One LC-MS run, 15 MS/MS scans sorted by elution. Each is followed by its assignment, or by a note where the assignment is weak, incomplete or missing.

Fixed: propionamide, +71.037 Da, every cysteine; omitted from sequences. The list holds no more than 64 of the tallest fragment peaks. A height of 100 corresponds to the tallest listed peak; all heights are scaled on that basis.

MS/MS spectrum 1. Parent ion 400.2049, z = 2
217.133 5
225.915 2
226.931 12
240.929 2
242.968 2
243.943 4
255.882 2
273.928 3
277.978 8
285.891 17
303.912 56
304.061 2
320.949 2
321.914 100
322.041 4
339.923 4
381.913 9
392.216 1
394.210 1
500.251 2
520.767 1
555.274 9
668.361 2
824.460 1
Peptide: MIYASSK (prob. 80%)
Assigned peaks:
y5 555.274
a2 217.133
y6 668.361
y4 392.216

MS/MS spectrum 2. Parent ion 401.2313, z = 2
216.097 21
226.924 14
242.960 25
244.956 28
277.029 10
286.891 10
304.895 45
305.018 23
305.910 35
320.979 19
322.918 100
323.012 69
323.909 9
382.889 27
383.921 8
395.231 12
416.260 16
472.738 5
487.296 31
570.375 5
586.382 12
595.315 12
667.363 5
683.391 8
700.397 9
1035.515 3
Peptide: TNVAQIR (prob. 80%)
Assigned peaks:
y4 487.296
b2 216.097
y3 416.260
y6 700.397
y6-NH3 683.391

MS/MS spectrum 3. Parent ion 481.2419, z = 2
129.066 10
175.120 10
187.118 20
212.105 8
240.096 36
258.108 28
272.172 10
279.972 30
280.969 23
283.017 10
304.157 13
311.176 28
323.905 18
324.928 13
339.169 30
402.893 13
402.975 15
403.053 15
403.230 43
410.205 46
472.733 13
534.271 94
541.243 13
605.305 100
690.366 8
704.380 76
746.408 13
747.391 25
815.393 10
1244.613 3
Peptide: EQVAMVER (prob. 98%)
Error: -0.6 ppm
Matched intensity: 66%
Assigned peaks:
y5 605.305
y4 534.271
y6 704.380
b4-H2O 410.205
y3 403.230
b2-H2O 240.096
b3-H2O 339.169
b2 258.108
y2 304.157
precursor-NH3++ 472.733
b5-H2O 541.243
y1 175.120
y7-NH3 815.393

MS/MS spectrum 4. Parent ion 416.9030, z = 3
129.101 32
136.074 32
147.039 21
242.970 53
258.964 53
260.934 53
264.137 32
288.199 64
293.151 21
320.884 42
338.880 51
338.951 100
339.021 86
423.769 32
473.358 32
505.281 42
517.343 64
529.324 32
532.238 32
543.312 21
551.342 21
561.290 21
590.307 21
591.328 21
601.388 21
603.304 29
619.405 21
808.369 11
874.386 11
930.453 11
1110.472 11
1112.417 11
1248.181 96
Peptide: no confident match

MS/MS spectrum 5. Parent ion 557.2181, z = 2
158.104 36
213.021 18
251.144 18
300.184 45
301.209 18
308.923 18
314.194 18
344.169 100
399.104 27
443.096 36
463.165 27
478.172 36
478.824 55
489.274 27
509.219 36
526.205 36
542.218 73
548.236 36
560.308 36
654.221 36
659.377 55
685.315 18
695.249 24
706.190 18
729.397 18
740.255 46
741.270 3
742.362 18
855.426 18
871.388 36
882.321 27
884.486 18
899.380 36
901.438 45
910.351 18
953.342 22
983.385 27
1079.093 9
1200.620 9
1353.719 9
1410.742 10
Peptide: no peptide assigned

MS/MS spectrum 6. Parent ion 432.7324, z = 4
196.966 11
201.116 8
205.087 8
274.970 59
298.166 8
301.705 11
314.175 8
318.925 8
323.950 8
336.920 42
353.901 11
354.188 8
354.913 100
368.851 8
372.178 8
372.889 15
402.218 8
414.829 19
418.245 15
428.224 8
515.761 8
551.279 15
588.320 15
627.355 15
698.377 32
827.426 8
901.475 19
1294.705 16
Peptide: no peptide assigned

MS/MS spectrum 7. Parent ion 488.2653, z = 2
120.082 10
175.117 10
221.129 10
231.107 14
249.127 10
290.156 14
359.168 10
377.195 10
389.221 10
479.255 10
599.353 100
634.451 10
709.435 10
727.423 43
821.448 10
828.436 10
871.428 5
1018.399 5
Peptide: FTQPLVDR (prob. 75%)
Assigned peaks:
y5 599.353
y6 727.423
immonium F 120.082
y1 175.117
a2 221.129
b2 249.127
b3-H2O 359.168
b3 377.195
y3 389.221

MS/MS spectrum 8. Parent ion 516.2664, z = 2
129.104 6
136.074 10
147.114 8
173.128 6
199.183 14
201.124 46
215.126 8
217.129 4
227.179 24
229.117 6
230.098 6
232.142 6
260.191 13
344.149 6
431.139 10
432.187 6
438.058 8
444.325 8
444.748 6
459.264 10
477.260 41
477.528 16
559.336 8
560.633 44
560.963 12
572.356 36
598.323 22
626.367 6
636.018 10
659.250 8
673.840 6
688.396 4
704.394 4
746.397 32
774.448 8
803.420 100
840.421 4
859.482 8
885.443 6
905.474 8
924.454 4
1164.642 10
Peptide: DIDEDAILK (prob. 85%)
Error: -0.0 ppm
Matched intensity: 34%
Assigned peaks:
y7 803.420
a2 201.124
y1 147.114
y4 444.325
y5 559.336
b6 659.250
y1-H2O 129.104
b2 229.117
b3 344.149
b8 885.443
y6 688.396

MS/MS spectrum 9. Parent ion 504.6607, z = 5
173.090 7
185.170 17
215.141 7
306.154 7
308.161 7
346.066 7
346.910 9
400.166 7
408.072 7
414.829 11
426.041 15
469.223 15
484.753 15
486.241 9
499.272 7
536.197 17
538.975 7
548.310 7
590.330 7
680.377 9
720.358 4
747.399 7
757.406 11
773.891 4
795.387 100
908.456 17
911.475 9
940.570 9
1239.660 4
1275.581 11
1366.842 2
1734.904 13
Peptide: no peptide assigned

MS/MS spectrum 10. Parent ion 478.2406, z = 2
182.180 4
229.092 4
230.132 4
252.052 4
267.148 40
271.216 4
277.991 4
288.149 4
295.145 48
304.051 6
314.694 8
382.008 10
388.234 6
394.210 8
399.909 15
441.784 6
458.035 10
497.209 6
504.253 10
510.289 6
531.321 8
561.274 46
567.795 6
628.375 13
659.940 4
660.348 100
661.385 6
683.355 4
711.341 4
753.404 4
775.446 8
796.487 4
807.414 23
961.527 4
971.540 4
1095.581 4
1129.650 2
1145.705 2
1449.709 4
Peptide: none found

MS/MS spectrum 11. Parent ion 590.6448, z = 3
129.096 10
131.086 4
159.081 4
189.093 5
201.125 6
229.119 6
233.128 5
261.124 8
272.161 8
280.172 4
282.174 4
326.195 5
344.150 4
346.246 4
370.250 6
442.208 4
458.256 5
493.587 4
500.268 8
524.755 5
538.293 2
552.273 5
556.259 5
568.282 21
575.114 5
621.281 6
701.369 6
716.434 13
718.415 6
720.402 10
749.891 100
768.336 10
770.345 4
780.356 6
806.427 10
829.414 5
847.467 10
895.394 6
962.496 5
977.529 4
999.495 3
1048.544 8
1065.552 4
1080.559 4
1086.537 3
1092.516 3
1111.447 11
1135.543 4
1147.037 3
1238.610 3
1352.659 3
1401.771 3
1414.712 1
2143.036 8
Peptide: SAIPYGGFEKANQFLK (prob. 90%)
Error: -1.3 ppm
Matched intensity: 35%
Assigned peaks:
y13++ 749.891
y6 720.402
y14++ 806.427
b3 272.161
y12++ 701.369
b11-H2O++ 552.273
y8 977.529

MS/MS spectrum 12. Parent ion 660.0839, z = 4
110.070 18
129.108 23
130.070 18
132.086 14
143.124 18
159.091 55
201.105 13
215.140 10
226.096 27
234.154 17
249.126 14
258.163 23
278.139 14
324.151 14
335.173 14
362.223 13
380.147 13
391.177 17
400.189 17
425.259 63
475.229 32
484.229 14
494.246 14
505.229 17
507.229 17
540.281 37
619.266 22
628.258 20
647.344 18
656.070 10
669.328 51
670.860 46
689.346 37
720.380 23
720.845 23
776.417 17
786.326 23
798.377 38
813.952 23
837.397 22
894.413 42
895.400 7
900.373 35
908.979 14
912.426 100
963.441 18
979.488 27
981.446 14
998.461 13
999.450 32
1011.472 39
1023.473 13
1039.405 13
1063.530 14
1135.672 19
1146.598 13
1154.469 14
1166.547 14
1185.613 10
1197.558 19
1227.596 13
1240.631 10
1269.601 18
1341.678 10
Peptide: no peptide assigned

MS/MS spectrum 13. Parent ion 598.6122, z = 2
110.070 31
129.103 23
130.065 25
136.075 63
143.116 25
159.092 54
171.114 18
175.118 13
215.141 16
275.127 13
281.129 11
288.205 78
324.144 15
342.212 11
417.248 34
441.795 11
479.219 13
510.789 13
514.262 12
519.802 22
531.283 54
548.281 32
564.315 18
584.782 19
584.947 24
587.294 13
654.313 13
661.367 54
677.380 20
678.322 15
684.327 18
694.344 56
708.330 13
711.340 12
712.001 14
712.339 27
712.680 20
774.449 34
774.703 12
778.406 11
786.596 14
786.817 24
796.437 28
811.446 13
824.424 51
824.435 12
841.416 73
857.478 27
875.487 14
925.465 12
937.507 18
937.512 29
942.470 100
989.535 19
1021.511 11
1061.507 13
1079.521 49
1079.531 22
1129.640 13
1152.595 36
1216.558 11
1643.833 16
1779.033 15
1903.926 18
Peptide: no peptide assigned

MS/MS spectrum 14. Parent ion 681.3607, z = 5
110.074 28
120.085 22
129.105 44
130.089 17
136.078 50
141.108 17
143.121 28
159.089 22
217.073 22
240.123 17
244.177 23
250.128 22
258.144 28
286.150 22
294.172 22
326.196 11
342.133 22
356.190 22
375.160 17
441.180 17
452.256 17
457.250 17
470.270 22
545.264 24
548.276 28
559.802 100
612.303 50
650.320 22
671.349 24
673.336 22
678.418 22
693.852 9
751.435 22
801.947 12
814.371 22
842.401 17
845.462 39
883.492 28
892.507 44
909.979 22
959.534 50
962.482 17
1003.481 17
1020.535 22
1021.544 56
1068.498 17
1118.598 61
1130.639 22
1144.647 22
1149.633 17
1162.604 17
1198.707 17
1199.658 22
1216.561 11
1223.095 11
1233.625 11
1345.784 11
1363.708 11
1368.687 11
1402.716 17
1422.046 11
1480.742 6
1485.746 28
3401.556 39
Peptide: no reliable match

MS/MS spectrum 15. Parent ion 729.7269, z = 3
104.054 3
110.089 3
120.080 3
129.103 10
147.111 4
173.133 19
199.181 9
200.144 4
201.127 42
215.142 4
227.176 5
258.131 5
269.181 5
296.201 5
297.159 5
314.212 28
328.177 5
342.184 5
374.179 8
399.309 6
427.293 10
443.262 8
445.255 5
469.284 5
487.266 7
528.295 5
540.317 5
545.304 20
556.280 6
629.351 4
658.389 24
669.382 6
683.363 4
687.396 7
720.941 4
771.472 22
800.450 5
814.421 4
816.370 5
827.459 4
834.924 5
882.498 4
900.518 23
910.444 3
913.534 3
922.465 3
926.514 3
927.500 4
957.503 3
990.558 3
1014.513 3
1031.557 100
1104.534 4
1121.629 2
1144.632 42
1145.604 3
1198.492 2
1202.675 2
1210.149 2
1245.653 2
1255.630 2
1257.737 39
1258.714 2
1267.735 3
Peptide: not identified

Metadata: Taxon: Dicentrarchus labrax. Conditions of this sample: run type: pooled QC. The enzyme used for digestion was trypsin. Instrument: TripleTOF 5600.